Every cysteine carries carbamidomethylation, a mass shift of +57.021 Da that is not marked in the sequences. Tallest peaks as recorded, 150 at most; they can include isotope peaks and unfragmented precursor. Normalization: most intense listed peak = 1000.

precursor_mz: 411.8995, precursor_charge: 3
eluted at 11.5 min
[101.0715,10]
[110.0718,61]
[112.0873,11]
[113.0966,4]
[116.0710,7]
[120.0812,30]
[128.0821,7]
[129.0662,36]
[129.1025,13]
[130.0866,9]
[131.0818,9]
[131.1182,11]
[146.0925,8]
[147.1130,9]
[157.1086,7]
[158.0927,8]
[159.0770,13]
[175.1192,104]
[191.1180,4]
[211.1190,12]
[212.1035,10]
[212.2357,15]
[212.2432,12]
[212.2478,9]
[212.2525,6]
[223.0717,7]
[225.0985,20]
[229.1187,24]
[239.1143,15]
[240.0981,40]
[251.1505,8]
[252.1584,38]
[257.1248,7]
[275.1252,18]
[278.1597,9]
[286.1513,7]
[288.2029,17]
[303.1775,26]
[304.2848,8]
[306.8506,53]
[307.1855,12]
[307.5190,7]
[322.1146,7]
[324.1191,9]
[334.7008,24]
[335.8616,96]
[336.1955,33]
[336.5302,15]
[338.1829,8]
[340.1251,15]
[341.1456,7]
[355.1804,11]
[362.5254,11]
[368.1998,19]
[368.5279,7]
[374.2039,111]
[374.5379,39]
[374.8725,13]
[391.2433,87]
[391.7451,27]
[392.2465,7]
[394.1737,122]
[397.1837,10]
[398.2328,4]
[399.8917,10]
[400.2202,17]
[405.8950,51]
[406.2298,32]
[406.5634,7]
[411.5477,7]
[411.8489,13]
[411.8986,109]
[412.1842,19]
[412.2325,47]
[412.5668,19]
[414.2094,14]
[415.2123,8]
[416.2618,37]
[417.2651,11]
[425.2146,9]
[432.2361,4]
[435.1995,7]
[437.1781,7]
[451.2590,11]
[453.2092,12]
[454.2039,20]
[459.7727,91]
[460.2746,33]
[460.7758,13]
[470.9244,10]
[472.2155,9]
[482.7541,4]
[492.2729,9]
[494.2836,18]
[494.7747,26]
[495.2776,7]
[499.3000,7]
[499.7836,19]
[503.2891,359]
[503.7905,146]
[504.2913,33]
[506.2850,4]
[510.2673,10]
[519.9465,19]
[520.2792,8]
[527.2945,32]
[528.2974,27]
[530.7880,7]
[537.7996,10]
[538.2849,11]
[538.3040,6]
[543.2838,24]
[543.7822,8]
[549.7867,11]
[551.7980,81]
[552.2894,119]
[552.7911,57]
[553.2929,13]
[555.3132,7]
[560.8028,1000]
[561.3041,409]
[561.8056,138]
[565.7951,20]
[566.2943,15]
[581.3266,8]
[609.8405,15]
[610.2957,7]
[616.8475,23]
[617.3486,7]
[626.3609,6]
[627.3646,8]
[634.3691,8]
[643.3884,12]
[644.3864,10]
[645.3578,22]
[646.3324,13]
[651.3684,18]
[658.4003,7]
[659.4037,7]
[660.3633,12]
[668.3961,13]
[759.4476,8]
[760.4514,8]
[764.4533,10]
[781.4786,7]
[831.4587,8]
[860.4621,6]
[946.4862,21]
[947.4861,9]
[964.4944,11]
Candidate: LN[Deamidated]SHLLSHRR, 0.99
Modifications: deamidation on N2 | Formula: C52H88N20O15 | Monoisotopic mass: 1232.6738 Da | Error: +2.3 ppm | Cleavages seen: 7 of 9 | Protein match: Zinc finger protein 496 (ZNF496, Q96IT1) | Species: Homo sapiens | Order not shown by the fragments: S7-R9
Explained peaks: 110.0718 (immonium H), 112.0873 (immonium R-NH3), 157.1086 (y1-H2O), 158.0927 (y1-NH3), 175.1192 (y1), 225.0985 (int(SH)), 229.1187 (b2), 251.1505 (int(HL)), 278.1597 (y4++), 306.8506 (y7+++), 307.1855 (y7+++ M+1), 307.5190 (y7+++ M+2), 322.1146 (int(N[Deamidated]SH-H2O)), 334.7008 (y5++), 335.8616 (y8+++), 336.1955 (y8+++ M+1), 336.5302 (y8+++ M+2), 338.1829 (int(SHL)), 340.1251 (int(N[Deamidated]SH)), 374.2039 (y9+++), 374.5379 (y9+++ M+1), 374.8725 (y9+++ M+2), 391.2433 (y6++), 391.7451 (y6++ M+1), 392.2465 (y6++ M+2), 405.8950 (prec-H2O+++), 406.2298 (prec-H2O+++ M+1), 406.5634 (prec-H2O+++ M+2), 411.8986 (prec+++), 412.2325 (prec+++ M+1), 412.5668 (prec+++ M+2), 425.2146 (a4), 435.1995 (b4-H2O), 453.2092 (b4), 459.7727 (y7++), 460.2746 (y7++ M+1), 460.7758 (y7++ M+2), 494.2836 (y8-H2O++), 494.7747 (y8-NH3++), 495.2776 (y8-NH3++ M+1), 503.2891 (y8++), 503.7905 (y8++ M+1), 504.2913 (y8++ M+2), 538.2849 (y4-NH3), 551.7980 (y9-H2O++), 552.2894 (y9-NH3++), 552.7911 (y9-NH3++ M+1), 553.2929 (y9-NH3++ M+2), 555.3132 (y4), 560.8028 (y9++), 561.3041 (y9++ M+1), 561.8056 (y9++ M+2), 617.3486 (prec++), 651.3684 (y5-NH3), 668.3961 (y5), 764.4533 (y6-NH3), 781.4786 (y6)

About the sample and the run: The biological material was derived from Homo sapiens. Conditions of this sample: strain: U2OS; material: cells; method: Q Exactive HF; fraction: F5. Protein digestion was performed with trypsin. Tandem mass spectra were obtained by HCD.